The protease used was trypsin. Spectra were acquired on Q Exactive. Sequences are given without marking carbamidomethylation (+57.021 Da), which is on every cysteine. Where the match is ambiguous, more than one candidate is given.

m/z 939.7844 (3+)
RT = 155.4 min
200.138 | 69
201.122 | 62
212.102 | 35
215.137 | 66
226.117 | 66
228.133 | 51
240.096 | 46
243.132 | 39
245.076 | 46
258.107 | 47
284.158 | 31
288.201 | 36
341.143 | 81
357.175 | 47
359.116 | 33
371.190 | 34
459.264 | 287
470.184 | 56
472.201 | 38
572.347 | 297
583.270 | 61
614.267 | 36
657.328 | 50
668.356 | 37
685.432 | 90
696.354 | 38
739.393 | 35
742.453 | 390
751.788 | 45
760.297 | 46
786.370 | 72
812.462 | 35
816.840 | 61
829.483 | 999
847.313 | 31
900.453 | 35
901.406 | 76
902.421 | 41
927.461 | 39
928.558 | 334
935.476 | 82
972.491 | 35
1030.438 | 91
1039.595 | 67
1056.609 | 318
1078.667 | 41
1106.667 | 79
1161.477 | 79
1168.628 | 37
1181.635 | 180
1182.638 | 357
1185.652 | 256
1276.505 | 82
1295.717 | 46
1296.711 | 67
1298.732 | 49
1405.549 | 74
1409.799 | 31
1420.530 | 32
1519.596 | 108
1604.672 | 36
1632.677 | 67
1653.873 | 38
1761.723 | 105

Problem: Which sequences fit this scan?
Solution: VTNDAREN(+0.98)EMDENLEQVSGIIGNLR
Estimated confidence: 98%

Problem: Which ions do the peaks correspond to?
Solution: 200.138 is int(NL-CO); 201.122 is b_2; 215.137 is int(LE-CO); 228.133 is int(NL); 240.096 is int(EQ-H2O); 243.132 is int(LE); 245.076 is int(EN(+0.98)); 258.107 is int(EQ); 288.201 is y_2; 357.175 is int(ENL); 359.116 is int(DEN); 371.190 is int(LEQ); 459.264 is y_4; 472.201 is int(DENL); 572.347 is y_5; 657.328 is b_6; 685.432 is y_6; 742.453 is y_7; 751.788 is b_13-NH3^2; 760.297 is b_13^2; 786.370 is b_7; 812.462 is y_8-NH3; 816.840 is b_14^2; 829.483 is y_8; 928.558 is y_9; 1030.438 is b_9; 1056.609 is y_10; 1161.477 is b_10; 1168.628 is y_11-NH3; 1185.652 is y_11; 1276.505 is b_11; 1298.732 is y_12; 1405.549 is b_12; 1519.596 is b_13; 1604.672 is a_14; 1632.677 is b_14; 1761.723 is b_15

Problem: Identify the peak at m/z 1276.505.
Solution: m/z 1276.505 is labelled b_11, which refers to the first 11 residues (VTNDARENEMD), charge 1+.